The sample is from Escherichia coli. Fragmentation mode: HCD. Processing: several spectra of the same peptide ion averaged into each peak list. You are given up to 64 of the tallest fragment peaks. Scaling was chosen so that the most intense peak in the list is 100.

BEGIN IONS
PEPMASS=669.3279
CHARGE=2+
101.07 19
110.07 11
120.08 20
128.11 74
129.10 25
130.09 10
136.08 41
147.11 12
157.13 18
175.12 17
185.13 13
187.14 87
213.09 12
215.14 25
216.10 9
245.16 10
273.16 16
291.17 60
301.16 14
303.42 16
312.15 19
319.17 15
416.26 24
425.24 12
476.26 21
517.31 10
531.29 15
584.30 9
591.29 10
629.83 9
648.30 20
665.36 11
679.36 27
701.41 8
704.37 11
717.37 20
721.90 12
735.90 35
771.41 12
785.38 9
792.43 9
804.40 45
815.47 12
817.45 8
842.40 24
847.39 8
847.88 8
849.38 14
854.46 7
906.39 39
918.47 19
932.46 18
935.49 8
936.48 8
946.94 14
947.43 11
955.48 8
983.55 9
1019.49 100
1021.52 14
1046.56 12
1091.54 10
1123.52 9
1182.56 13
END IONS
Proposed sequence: [Acetyl]-LYSQSWDAGLR
Confidence: 0.99
Modified residues: acetylation on the N-terminus
Chemical formula: C60H88N16O19
Theoretical neutral mass: 1336.6412 Da
Cleavages seen: 8 of 10
Source protein: Vitamin B12 transporter BtuB (btuB, P06129)
Residues the ladder does not order: A8-L10
Peak identities: {"101.07": "Q immonium", "128.11": "a1", "136.08": "Y immonium", "175.12": "y1", "291.17": "a2", "301.16": "b2-H2O", "319.17": "b2", "416.26": "y4", "531.29": "y5", "717.37": "y6", "804.40": "y7", "932.46": "y8", "1019.49": "y9", "1182.56": "y10"}